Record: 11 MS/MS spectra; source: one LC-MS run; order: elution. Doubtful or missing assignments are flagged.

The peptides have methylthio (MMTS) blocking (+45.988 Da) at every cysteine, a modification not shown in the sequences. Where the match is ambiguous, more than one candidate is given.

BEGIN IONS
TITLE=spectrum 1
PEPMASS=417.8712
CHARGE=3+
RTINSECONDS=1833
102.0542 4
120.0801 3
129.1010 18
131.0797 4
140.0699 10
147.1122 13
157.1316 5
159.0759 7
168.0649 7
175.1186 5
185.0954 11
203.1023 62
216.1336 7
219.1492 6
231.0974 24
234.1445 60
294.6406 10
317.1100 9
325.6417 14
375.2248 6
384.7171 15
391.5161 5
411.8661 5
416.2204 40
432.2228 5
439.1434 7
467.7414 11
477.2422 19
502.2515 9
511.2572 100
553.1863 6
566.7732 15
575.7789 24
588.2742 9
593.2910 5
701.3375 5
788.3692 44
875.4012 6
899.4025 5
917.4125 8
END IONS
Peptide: TESANRPFDSK
Reliability: 0.99
Modifications: none
Theoretical neutral mass: 1250.5891 Da
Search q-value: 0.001
Neutral mass: 1250.592 Da
Order taken from the database: N5-R6, P7-D9
Peak assignments:
102.0542 Imm-E
120.0801 Imm-F
129.1010 y1-H2O+
147.1122 y1+
159.0759 int SA
203.1023 a2+
216.1336 y2-H2O+
231.0974 b2+
234.1445 y2+
411.8661 precursor-H2O+++
432.2228 y7++
467.7414 y8++
502.2515 y9-H2O++
511.2572 y9++
566.7732 y10-H2O++
575.7789 y10++
593.2910 y5+

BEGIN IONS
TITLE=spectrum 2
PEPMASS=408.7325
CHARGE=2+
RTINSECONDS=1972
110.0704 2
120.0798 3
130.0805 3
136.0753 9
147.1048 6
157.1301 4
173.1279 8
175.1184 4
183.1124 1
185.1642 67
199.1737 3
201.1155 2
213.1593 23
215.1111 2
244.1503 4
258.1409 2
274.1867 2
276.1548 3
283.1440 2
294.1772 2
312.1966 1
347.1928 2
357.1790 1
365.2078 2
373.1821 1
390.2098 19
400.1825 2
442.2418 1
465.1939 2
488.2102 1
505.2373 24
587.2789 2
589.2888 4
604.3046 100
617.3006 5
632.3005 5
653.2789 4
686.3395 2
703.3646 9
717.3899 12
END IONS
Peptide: VIVDTNR
Reliability: 0.95
Modifications: none
Theoretical neutral mass: 815.4501 Da
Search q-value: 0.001
Neutral mass: 815.450 Da
Order taken from the database: T5-N6
Peak assignments:
175.1184 y1+
185.1642 a2+
213.1593 b2+
373.1821 y3-NH3+
390.2098 y3+
488.2102 y4-NH3+
505.2373 y4+
587.2789 y5-NH3+
604.3046 y5+
717.3899 y6+

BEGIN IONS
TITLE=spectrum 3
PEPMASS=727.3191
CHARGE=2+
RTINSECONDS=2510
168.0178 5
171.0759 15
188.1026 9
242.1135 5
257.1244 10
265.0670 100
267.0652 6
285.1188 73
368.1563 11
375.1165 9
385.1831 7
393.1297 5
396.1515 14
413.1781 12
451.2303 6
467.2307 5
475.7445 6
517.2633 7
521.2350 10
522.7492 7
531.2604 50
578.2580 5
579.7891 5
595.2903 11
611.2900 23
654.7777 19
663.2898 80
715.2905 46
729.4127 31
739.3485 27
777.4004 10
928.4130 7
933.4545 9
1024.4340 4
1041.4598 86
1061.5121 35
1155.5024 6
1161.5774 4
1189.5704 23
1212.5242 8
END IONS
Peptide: not identified
Neutral mass: 1452.624 Da

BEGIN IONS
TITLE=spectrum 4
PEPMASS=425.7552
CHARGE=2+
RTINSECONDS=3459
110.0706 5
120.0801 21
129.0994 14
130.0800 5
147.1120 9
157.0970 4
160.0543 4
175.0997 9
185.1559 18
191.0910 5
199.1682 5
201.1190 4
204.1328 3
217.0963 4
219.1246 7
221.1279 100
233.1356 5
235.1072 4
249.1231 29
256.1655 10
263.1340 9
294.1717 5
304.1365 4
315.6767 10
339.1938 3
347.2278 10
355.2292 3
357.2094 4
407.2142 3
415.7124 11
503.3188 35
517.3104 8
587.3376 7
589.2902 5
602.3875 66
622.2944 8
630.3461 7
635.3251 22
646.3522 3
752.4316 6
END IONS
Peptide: TFVGVVTK
Reliability: 0.50
Neutral mass: 849.496 Da
Peak assignments:
120.0801 Imm-F
147.1120 y1+
157.0970 int VG
221.1279 a2+
249.1231 b2+
256.1655 int VGV
347.2278 y3+
503.3188 y5+
602.3875 y6+

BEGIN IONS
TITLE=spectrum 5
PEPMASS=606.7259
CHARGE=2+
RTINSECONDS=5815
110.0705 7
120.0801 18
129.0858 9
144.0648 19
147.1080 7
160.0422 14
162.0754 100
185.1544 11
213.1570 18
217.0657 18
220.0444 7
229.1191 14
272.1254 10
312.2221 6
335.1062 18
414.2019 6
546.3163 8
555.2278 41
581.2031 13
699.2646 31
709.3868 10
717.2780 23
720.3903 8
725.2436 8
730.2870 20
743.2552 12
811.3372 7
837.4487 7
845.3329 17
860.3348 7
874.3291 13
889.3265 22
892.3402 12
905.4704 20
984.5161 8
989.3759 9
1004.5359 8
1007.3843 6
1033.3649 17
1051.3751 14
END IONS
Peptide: not identified
Neutral mass: 1211.437 Da

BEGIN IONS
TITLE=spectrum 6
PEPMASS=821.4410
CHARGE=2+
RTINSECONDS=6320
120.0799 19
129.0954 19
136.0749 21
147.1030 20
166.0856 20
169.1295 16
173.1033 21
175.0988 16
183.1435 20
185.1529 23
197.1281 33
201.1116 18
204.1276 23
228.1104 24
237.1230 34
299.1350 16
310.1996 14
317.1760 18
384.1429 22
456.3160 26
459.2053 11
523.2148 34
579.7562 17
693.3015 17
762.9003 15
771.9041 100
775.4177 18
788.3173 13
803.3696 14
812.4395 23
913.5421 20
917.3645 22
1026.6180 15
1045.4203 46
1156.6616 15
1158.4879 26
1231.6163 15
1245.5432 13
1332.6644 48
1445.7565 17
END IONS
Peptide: VPITDNNIIEESLGK
Reliability: 0.85
Modifications: none
Theoretical neutral mass: 1640.8621 Da
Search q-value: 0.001
Neutral mass: 1640.867 Da
Order taken from the database: D5-I8, I9-K15
Peak assignments:
197.1281 b2+
459.2053 int IEES
762.9003 y14-H2O++
771.9041 y14++
775.4177 y7+
812.4395 precursor-H2O++
1231.6163 y11+
1332.6644 y12+
1445.7565 y13+

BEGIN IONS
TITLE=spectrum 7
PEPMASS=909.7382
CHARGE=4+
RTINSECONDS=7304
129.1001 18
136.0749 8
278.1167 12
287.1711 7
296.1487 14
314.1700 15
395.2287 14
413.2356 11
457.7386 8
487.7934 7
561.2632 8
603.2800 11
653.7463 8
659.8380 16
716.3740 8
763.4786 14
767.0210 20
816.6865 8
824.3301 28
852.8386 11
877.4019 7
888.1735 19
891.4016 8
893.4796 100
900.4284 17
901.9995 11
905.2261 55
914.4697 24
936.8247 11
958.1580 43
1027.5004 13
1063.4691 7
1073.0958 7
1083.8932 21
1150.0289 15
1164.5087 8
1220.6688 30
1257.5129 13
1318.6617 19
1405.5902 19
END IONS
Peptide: no confident match
Neutral mass: 3634.924 Da

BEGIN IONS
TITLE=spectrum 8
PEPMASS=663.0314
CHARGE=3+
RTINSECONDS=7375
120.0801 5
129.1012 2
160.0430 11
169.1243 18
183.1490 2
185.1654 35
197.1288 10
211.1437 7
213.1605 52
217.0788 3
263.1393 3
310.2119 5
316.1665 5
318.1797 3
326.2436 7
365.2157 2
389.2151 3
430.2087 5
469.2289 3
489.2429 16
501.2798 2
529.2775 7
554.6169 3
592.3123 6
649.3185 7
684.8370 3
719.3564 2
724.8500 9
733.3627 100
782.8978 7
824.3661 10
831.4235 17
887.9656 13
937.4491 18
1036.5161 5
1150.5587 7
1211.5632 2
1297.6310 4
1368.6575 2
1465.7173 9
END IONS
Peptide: none found
Neutral mass: 1986.072 Da

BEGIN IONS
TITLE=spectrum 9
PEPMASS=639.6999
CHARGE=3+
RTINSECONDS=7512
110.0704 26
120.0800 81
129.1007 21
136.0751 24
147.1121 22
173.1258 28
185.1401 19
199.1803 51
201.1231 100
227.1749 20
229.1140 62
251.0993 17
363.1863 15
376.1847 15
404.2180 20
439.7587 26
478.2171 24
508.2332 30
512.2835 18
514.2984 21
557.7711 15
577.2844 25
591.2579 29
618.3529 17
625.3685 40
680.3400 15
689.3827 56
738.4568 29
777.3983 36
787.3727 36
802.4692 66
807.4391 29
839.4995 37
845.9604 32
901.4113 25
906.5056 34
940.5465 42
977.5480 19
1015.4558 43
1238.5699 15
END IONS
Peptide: LIDLHTNVATTLLDHIK
Reliability: 0.99
Modifications: none
Theoretical neutral mass: 1916.0731 Da
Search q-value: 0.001
Neutral mass: 1916.078 Da
Order taken from the database: D3-N7, D14-I16
Peak assignments:
110.0704 Imm-H
129.1007 y1-H2O+
147.1121 y1+
199.1803 a2+
227.1749 b2+
404.2180 b7++
512.2835 y4+
625.3685 y5+
738.4568 y6+
807.4391 b7+
839.4995 y7+
845.9604 y15++
906.5056 b8+
940.5465 y8+
977.5480 b9+

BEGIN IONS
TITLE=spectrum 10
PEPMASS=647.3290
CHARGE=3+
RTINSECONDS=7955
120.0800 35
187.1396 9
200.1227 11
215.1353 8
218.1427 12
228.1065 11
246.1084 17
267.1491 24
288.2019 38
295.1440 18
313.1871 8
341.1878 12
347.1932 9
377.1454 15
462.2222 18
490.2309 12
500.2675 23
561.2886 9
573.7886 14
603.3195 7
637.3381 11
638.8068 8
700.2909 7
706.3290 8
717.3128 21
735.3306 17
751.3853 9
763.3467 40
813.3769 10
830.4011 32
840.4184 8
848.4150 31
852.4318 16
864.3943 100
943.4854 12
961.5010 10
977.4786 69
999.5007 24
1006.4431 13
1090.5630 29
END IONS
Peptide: no confident match
Neutral mass: 1938.965 Da

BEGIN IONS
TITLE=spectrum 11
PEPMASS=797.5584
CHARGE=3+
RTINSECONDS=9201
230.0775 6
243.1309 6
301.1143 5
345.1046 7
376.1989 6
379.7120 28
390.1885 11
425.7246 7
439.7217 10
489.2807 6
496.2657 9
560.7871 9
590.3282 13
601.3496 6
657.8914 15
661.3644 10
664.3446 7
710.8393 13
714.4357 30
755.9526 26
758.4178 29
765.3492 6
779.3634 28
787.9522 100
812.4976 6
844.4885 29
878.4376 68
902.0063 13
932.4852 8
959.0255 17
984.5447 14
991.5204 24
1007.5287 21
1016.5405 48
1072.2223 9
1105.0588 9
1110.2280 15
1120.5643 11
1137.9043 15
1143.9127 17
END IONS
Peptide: none found
Neutral mass: 2389.653 Da

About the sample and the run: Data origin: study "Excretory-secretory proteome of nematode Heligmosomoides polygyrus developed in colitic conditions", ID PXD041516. Taxon: Heligmosomoides polygyrus bakeri. The sample: material: excretory-secretory products; time: L4 stage (6 days post infection). Proteolytic enzyme: trypsin. The spectra were recorded on LTQ Orbitrap Elite.